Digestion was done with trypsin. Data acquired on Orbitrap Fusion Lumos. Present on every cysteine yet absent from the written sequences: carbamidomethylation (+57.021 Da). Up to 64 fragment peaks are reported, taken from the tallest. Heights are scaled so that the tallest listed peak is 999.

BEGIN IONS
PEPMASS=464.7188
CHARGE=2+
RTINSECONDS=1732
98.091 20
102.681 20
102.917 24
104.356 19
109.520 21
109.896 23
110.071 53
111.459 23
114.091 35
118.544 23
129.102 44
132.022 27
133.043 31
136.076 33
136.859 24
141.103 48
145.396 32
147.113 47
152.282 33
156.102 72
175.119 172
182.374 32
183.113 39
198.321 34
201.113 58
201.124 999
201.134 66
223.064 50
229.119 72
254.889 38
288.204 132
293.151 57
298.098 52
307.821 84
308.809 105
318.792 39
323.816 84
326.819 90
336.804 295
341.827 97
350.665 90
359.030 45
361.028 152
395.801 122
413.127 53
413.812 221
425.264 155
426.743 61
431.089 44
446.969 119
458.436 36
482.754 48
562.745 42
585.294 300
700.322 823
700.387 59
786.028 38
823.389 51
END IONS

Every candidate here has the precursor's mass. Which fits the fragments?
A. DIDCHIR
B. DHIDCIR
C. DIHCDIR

Candidate A.

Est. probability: 98%
Fragment annotation: Imm-H (110.071), Imm-C(cam) (133.043), y1 (175.119), a2 (201.124), b2 (229.119), y2 (288.204), y4^2 (293.151), int CH (298.098), y5^2 (350.665), int DCH (413.127), y3 (425.264), y4 (585.294), y5 (700.322)